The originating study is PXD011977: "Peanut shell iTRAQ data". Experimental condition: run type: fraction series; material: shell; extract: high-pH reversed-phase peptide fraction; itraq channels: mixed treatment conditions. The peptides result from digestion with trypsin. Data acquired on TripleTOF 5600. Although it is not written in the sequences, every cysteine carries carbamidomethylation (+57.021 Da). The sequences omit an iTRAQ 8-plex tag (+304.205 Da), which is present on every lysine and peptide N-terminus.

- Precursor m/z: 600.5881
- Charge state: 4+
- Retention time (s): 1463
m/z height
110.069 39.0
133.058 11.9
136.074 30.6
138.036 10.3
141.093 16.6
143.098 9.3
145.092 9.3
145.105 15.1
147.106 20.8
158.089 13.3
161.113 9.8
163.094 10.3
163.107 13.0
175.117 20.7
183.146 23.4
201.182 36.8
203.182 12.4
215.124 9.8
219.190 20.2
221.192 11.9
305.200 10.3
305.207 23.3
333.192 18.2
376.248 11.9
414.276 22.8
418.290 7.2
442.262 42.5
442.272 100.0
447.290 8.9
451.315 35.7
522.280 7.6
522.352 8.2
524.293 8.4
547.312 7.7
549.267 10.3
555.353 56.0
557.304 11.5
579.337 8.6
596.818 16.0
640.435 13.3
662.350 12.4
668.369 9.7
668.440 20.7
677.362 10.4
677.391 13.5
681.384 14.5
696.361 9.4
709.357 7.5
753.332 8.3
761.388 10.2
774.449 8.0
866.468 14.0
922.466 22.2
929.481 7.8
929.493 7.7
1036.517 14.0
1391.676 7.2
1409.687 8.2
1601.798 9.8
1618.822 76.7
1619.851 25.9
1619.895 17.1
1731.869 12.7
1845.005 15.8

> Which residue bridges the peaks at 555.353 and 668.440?
It works out to 113.087, which fits leucine or isoleucine (L/I) (residue mass 113.084).

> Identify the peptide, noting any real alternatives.
HLLLPITDRNPYLSEGTR, very high

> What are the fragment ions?
175.117 (y_1) | 333.192 (y_3) | 549.267 (y_5) | 662.350 (y_6) | 922.466 (y_8) | 1036.517 (y_9) | 596.818 (y_10²⁺) | 761.388 (y_13²⁺) | 1618.822 (y_14) | 1731.869 (y_15) | 866.468 (y_15²⁺) | 1845.005 (y_16) | 442.272 (b_1) | 555.353 (b_2) | 668.440 (b_3) | 1391.676 (y_12-NH3) | 1601.798 (y_14-NH3) | 414.276 (a_1) | 640.435 (a_3) | 110.069 (immonium H) | 136.074 (immonium Y)

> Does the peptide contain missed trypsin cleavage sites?
It contains 1, located after R9.

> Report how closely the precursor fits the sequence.
With a calculated m/z of 600.5892, the error comes to -1.8 ppm.